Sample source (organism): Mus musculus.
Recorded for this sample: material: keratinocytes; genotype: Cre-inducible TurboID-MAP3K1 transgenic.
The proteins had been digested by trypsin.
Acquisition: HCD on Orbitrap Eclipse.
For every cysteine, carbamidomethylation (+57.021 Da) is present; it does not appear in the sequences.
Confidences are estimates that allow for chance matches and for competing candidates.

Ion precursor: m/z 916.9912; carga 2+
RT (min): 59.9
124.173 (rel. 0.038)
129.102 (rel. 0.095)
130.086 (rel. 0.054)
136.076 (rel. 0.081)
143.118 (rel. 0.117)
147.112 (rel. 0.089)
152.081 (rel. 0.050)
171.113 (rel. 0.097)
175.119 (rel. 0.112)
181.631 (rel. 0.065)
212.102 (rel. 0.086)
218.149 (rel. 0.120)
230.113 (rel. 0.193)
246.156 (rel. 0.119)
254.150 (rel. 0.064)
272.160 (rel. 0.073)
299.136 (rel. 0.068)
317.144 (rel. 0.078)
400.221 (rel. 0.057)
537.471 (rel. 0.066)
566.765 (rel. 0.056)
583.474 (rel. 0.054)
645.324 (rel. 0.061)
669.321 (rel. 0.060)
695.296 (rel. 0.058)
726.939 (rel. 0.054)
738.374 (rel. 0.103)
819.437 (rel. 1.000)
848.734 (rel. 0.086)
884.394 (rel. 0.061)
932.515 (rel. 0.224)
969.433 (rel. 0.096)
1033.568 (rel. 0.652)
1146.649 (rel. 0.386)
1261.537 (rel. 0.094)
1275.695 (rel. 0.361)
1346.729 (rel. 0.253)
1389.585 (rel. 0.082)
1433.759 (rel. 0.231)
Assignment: AVTQSAEITIPVTFEAR (near certain)
Calculated mass: 1831.9680 Da; Cleavages seen: 11 of 16; Protein match: Heat shock protein beta-1 (Hspb1, P14602); Location: 176-192; Species: Mus musculus; Observed mass: 1831.968 Da; Residues whose order the peaks leave open: A1-V2, P11-E15
Fragment ions: a2 = 143.118, b2 = 171.113, y1 = 175.119, int. TQ-H2O = 212.102, int. TQ = 230.113, y2 = 246.156, b3-H2O = 254.150, b3 = 272.160, int. TQS-H2O = 299.136, int. TQS = 317.144, b4 = 400.221, int. PVTFEA = 645.324, b7-H2O = 669.321, y7 = 819.437, y8 = 932.515, y9 = 1033.568, y10 = 1146.649, y11 = 1275.695, y12 = 1346.729, y13 = 1433.759